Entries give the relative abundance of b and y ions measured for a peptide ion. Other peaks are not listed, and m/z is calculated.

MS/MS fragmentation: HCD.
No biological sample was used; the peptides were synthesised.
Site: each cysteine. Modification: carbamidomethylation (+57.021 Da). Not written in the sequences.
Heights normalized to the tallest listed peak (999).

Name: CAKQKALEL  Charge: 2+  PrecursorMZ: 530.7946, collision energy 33
132.102	999	y1
232.075	699	b2
261.145	400	y2
344.184	400	b6(2+)
360.170	400	b3
400.726	633	b7(2+)
450.779	999	y8(2+)
465.247	932	b8(2+)
488.229	500	b4
573.361	266	y5
616.324	533	b5
687.361	766	b6
701.419	366	y6
800.445	966	b7
829.514	733	y7
900.551	266	y8
929.487	266	b8

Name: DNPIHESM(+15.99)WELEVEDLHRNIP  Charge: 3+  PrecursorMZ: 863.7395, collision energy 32
116.071	649	y1
229.155	70	y2
230.077	999	b2
318.682	210	y5(2+)
327.130	609	b3
375.224	120	y6(2+)
440.214	230	b4
497.259	80	y8(2+)
499.299	410	y4
546.793	130	y9(2+)
563.735	140	b9(2+)
577.273	270	b5
628.256	480	b10(2+)
636.358	619	y5
684.798	220	b11(2+)
706.315	330	b6
732.378	90	y12(2+)
749.319	100	b12(2+)
749.442	410	y6
793.348	200	b7
940.383	480	b8
993.511	799	y8
1075.502	230	y17(2+)
1092.580	430	y9
1126.462	280	b9
1181.032	90	b19(2+)
1221.622	240	y10
1255.505	250	b10
1334.706	170	y11

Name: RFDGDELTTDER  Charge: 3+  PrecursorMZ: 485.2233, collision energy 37
175.119	210	y1
304.162	949	y2
419.204	310	b3
476.225	150	b4
520.236	270	y4
591.252	999	b5
621.284	480	y5
720.295	779	b6
734.368	60	y6
833.379	70	b7

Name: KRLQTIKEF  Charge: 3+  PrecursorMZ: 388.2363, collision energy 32
166.086	999	y1
199.647	147	b3(2+)
285.203	88	b2
295.129	29	y2
314.200	59	b5(2+)
319.181	59	y5(2+)
398.287	206	b3
423.224	500	y3
434.790	59	b7(2+)
499.311	147	b8(2+)
517.803	59	y8(2+)
526.346	88	b4
536.308	118	y4
627.394	206	b5
637.356	59	y5
740.478	470	b6

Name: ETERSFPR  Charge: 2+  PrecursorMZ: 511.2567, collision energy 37
175.119	999	y1
231.098	210	b2
272.172	739	y2
331.690	649	y5(2+)
396.212	150	y6(2+)
419.240	320	y3
446.735	789	y7(2+)
506.272	979	y4
516.241	230	b4
603.273	190	b5
750.342	579	b6
847.394	220	b7

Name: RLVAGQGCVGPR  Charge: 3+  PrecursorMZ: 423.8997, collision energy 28
175.119	90	y1
214.634	30	y4(2+)
220.653	20	b4(2+)
249.163	50	b5(2+)
270.192	50	b2
272.172	110	y2
294.650	70	y5(2+)
313.193	80	b6(2+)
329.193	999	y3
341.703	120	b7(2+)
369.261	340	b3
428.262	809	y4
440.298	460	b4
497.319	450	b5
588.292	280	y5
625.378	270	b6
645.314	739	y6
682.399	250	b7
773.372	20	y7
830.394	20	y8
842.430	150	b8

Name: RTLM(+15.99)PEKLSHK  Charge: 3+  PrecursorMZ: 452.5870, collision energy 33
147.113	260	y1
258.156	100	b2
259.641	220	b4(2+)
284.172	130	y2
306.695	30	y5(2+)
308.168	10	b5(2+)
371.240	999	b3
419.743	130	y7(2+)
484.288	290	y4
493.279	40	b8(2+)
518.276	679	b4
536.795	20	b9(2+)
605.324	140	b10(2+)
612.383	280	y5
615.328	30	b5
741.425	80	y6
744.371	120	b6
838.478	220	y7
872.466	30	b7
985.550	30	b8
1072.582	20	b9

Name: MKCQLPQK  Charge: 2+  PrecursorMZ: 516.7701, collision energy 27
147.113	110	y1
260.143	230	b2
275.171	30	y2
372.224	470	y3
387.202	20	y6(2+)
420.173	100	b3
443.717	20	b7(2+)
451.250	370	y7(2+)
485.308	80	y4
548.232	40	b4
613.367	110	y5
661.316	200	b5
758.369	20	b6
773.397	999	y6
886.427	110	b7
901.492	130	y7

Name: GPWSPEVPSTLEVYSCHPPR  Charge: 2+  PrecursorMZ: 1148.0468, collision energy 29
155.081	40	b2
175.119	40	y1
272.172	40	y2
341.161	90	b3
369.224	260	y3
428.193	230	b4
506.283	50	y4
525.246	30	b5
654.288	60	b6
666.314	40	y5
753.357	430	b7
771.872	190	y13(2+)
821.406	60	y14(2+)
916.409	120	y7
934.454	609	y16(2+)
977.970	150	y17(2+)
1015.478	60	y8
1071.010	40	y18(2+)
1119.536	30	y19(2+)
1144.520	60	y9
1445.684	30	y12
1542.737	999	y13
1641.805	80	y14
1867.901	160	y16

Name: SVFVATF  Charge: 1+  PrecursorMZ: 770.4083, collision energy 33
166.086	50	y1
187.108	260	b2
267.134	130	y2
334.176	999	b3
433.245	210	b4
504.282	60	b5

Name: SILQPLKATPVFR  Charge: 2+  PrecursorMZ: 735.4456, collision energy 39
175.119	180	y1
201.123	759	b2
314.207	190	b3
322.187	40	y2
409.748	60	y7(2+)
442.266	30	b4
466.290	20	y8(2+)
514.816	90	y9(2+)
518.309	220	y4
619.356	150	y5
690.393	360	y6
818.488	250	y7
931.572	130	y8
1028.625	999	y9
1156.684	100	y10
1269.768	50	y11

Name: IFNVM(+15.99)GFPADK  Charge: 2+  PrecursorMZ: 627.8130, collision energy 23
147.113	70	y1
261.160	529	b2
262.140	60	y2
333.177	50	y3
375.203	410	b3
391.181	20	y7(2+)
430.230	829	y4
440.715	50	y8(2+)
474.271	200	b4
497.737	460	y9(2+)
571.271	430	y10(2+)
577.298	70	y5
621.307	170	b5
634.320	470	y6
678.328	50	b6
781.355	689	y7
825.396	270	b7
880.423	360	y8
993.486	30	b9
994.466	999	y9
1108.513	30	b10
1141.535	140	y10